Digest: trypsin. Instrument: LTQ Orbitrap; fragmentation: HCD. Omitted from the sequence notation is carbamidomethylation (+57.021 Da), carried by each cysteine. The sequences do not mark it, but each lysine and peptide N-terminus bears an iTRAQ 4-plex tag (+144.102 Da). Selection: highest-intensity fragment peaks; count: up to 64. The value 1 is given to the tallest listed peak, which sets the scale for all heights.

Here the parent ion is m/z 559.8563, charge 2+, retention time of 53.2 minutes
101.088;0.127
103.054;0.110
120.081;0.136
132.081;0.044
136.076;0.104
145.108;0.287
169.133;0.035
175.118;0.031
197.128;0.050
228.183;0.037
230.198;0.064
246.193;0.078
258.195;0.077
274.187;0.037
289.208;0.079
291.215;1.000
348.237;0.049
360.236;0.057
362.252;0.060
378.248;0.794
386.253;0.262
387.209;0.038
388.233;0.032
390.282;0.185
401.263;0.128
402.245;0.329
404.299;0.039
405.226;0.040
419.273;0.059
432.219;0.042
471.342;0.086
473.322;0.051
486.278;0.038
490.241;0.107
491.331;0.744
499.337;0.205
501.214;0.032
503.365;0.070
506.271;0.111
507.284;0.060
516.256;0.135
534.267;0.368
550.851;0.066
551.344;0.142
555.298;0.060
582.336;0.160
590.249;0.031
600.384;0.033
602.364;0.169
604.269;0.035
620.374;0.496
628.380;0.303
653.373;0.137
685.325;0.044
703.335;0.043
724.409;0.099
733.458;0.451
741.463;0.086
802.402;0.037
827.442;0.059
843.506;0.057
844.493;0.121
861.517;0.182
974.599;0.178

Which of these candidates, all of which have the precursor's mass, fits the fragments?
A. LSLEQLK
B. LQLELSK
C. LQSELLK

B (LQLELSK).

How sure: almost certain, 99%
Explained peaks: 145.11 tag ion | 230.20 a1 | 258.20 b1 | 274.19 y1-NH3 | 291.22 y1 | 360.24 y2-H2O | 378.25 y2 | 386.25 b2 | 471.34 a3 | 473.32 y3-H2O | 491.33 y3 | 499.34 b3 | 550.85 p-H2O(2+) | 551.34 p-NH3(2+) | 600.38 a4 | 602.36 y4-H2O | 620.37 y4 | 628.38 b4 | 733.46 y5 | 741.46 b5 | 843.51 y6-H2O | 844.49 y6-NH3 | 861.52 y6